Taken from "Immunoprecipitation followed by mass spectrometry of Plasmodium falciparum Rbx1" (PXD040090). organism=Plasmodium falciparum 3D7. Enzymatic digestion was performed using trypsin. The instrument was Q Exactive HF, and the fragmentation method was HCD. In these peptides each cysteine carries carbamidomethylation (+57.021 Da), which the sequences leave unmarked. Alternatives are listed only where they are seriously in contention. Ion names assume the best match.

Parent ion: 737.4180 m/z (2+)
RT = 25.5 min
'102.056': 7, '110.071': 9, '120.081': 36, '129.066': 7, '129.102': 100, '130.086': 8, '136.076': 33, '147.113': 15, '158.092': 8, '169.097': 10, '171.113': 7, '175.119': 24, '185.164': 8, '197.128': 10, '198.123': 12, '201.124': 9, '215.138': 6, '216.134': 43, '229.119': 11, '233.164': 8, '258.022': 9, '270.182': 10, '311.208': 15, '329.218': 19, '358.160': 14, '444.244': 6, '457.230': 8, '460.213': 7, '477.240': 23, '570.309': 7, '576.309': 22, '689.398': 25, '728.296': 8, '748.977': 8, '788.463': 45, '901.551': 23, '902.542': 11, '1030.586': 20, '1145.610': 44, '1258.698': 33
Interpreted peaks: y1 = 175.119, y5 = 477.240, y6 = 576.309, y7 = 689.398, y8 = 788.463, y9 = 901.551, y10 = 1030.586, y11 = 1145.610, y12 = 1258.698, b2 = 216.134, b3 = 329.218, b4 = 444.244, y1-NH3 = 158.092, y5-NH3 = 460.213, b2-H2O = 198.123, b3-H2O = 311.208, int(ID-CO) = 201.124, int(ID) = 229.119, int(LVG) = 270.182, int(IDE) = 358.160, int(DEIV) = 457.230, imm(E) = 102.056
Putative peptide: SKIDEIVLVGGSTR
ID confidence: 99%
PTMs: none | Formula: C63H112N18O22 | Error: +1.1 ppm | Explained intensity: 59% | Bond coverage: 9 of 13 | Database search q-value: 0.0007 | Protein: Endoplasmic reticulum chaperone BIP (PF3D7_0917900, Q8I2X4) | Protein's organism: Plasmodium falciparum | Residues whose order the peaks leave open: S1-K2, G10-T13